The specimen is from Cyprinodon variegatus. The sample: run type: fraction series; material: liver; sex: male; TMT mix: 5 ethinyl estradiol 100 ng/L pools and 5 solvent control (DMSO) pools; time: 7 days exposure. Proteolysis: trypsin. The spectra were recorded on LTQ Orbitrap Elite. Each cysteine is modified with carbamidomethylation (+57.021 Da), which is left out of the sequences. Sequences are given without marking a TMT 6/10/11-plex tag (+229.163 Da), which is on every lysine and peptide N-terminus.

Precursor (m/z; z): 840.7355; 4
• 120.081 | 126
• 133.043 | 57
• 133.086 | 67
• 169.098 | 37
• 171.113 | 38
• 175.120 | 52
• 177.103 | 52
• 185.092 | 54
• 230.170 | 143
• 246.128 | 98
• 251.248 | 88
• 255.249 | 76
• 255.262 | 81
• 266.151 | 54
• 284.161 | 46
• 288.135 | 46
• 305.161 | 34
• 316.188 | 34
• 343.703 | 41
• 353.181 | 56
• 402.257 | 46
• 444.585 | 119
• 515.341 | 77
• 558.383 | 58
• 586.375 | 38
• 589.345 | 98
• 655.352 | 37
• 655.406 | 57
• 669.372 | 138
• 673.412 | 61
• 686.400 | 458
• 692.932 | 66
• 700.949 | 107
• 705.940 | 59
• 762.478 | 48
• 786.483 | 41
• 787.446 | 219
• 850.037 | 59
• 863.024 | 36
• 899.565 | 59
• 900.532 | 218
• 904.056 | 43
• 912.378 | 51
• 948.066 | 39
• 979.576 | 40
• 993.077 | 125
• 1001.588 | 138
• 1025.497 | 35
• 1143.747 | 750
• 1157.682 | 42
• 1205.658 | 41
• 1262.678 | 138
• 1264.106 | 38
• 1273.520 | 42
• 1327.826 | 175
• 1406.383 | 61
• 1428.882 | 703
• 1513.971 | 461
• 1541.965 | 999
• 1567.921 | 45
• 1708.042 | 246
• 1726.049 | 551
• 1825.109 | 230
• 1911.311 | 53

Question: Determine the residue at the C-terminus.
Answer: The residue is arginine (R).

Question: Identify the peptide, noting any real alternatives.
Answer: ATLASLKPSTLPSVCLGGFTITPPAVFR
Assignment confidence: 99%
Alternative assignments: nothing close

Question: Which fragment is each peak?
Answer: b11 (1541.965); b7 (1143.747); b10 (1428.882); b13 (1726.049); a11 (1513.971); y6 (686.400); b13-H2O (1708.042); b14 (1825.109); y7 (787.446); y8 (900.532); b9 (1327.826); tag ion (230.170); y6-NH3 (669.372); y9 (1001.588); y12 (1262.678); imm(F) (120.081); b15^2 (993.077); y5 (589.345); b3 (515.341); b5 (673.412); b10-H2O^2 (705.940); a4 (558.383); imm(C(cam)) (133.043); b5-H2O (655.406); int PS (185.092); int PPA (266.151); y1 (175.120); b11-H2O^2 (762.478); int PSV (284.161); b2 (402.257); b14-H2O^2 (904.056); b6 (786.483); y6^2 (343.703); y11 (1205.658); b4 (586.375); int LG (171.113); int PA (169.098); int TIT (316.188); y2-NH3 (305.161)

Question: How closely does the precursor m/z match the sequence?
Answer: The theoretical m/z is 840.7346, which gives an error of +1.1 ppm.

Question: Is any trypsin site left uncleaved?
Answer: It has none.

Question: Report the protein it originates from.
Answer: Nucleophosmin 1a (A0A3Q2GFJ3), residues 71 to 98.

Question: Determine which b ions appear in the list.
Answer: b2, b3, b4, b5, b6, b7, b9, b10, b11, b13, b14 and b15.